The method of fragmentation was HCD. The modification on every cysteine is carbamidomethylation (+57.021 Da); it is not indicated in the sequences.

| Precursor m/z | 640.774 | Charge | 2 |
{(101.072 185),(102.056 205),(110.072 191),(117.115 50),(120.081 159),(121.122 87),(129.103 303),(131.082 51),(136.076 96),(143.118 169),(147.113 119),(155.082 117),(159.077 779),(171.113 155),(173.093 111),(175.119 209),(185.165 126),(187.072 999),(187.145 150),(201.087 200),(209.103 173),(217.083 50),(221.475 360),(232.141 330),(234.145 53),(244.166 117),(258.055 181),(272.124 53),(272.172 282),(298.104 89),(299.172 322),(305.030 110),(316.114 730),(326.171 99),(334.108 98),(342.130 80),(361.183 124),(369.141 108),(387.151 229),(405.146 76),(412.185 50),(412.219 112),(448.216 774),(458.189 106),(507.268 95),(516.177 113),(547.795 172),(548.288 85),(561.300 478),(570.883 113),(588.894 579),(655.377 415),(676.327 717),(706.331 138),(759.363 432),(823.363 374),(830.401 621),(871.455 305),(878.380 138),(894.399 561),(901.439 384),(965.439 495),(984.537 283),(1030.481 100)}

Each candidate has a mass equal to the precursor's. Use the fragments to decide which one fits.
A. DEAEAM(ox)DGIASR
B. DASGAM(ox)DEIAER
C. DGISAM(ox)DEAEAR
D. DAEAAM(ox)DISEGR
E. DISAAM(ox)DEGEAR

D, i.e. DAEAAM(ox)DISEGR. Counting the matched b and y ions gives 3 for A, 2 for B, 1 for C, 14 for D and 1 for E.

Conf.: 0.99
Assignments: 175.12 is y1, 232.14 is y2, 361.18 is y3, 448.22 is y4, 561.30 is y5, 676.33 is y6, 823.36 is y7, 412.19 is y7++, 894.40 is y8, 965.44 is y9, 187.07 is b2, 316.11 is b3, 387.15 is b4, 458.19 is b5, 759.36 is y7-CH4SO, 830.40 is y8-CH4SO, 901.44 is y9-CH4SO, 1030.48 is y10-CH4SO, 298.10 is b3-H2O, 369.14 is b4-H2O, 159.08 is a2, 173.09 is internal AE-CO, 201.09 is internal AE, 217.08 is internal SE, 272.12 is internal AEA, 334.11 is internal AM(ox)D, 405.15 is internal AAM(ox)D, 102.06 is imm. E